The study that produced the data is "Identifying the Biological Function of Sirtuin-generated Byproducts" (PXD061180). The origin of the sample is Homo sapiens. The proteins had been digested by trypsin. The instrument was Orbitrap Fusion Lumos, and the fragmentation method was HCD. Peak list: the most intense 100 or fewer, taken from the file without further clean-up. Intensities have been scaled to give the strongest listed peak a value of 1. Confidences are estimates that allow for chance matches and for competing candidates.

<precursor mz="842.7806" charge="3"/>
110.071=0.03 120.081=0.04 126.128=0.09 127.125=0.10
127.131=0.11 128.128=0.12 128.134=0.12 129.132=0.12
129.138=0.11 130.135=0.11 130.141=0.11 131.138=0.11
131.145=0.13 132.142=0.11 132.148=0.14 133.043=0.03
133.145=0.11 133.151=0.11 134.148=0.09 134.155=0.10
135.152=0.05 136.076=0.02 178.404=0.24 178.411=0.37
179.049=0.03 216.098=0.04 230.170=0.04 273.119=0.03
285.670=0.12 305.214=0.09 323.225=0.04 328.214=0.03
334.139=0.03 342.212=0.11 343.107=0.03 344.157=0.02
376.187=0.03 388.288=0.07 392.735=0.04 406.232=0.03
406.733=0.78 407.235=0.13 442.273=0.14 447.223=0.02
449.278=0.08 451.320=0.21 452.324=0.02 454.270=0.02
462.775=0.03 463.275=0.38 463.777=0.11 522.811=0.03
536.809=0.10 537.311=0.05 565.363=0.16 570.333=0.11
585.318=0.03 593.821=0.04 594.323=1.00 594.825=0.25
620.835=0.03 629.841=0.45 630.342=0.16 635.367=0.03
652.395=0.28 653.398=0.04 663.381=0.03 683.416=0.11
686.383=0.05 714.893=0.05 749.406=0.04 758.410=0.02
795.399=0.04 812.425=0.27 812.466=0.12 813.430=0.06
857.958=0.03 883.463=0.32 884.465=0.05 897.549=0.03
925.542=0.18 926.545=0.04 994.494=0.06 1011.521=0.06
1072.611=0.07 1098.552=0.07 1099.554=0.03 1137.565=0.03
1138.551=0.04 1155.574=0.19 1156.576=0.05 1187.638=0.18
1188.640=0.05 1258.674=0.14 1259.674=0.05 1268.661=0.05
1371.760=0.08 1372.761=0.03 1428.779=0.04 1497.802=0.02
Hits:
* (+304.21)-HQLEIFDALGSQAC(+57.02)SNK(+304.21) (secure)
Formula: C97[13C]14H178N26[15N]4O34S
Precursor error: +0.2 ppm
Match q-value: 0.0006
Protein match: Microtubule-actin cross-linking factor 1, isoforms 1/2/3/4/5 (MACF1, Q9UPN3)
Residues whose order the peaks leave open: none
Annotated peaks:
ion	m/z
H immonium	110.071
F immonium	120.081
reporter ion	126.128
reporter ion	127.125
reporter ion	127.131
reporter ion	128.128
reporter ion	128.134
reporter ion	129.132
reporter ion	129.138
reporter ion	130.135
reporter ion	130.141
reporter ion	131.138
reporter ion	131.145
reporter ion	132.142
reporter ion	132.148
C(cam) immonium	133.043
reporter ion	133.145
reporter ion	133.151
reporter ion	134.148
reporter ion	134.155
reporter ion	135.152
int SQ	216.098
int GSQ	273.119
b2++	285.670
intact tag	305.214
int FDA	334.139
b3++	342.212
int GSQA	344.157
int IFD	376.187
b4++	406.733
b4++ 13C	407.235
b1+	442.273
int IFDA	447.223
y1+	451.320
y1+ 13C	452.324
b5-H2O++	454.270
b5++	463.275
b5++ 13C	463.777
b6++	536.809
b6++ 13C	537.311
y2+	565.363
b2+	570.333
b7-H2O++	585.318
b7++	594.323
b7++ 13C	594.825
b8-H2O++	620.835
b8++	629.841
b8++ 13C	630.342
y3-NH3+	635.367
y3+	652.395
y3+ 13C	653.398
b3+	683.416
b9++	686.383
b10++	714.893
b11-H2O++	749.406
b11++	758.410
y4-NH3+	795.399
y4+	812.425
b4+	812.466
y4+ 13C	813.430
b13++	857.958
y5+	883.463
y5+ 13C	884.465
a5+	897.549
b5+	925.542
b5+ 13C	926.545
y6-NH3+	994.494
y6+	1011.521
b6+	1072.611
y7+	1098.552
y7+ 13C	1099.554
y8-H2O+	1137.565
y8-NH3+	1138.551
y8+	1155.574
y8+ 13C	1156.576
b7+	1187.638
b7+ 13C	1188.640
b8+	1258.674
b8+ 13C	1259.674
y9+	1268.661
b9+	1371.760
b9+ 13C	1372.761
b10+	1428.779
b11-H2O+	1497.802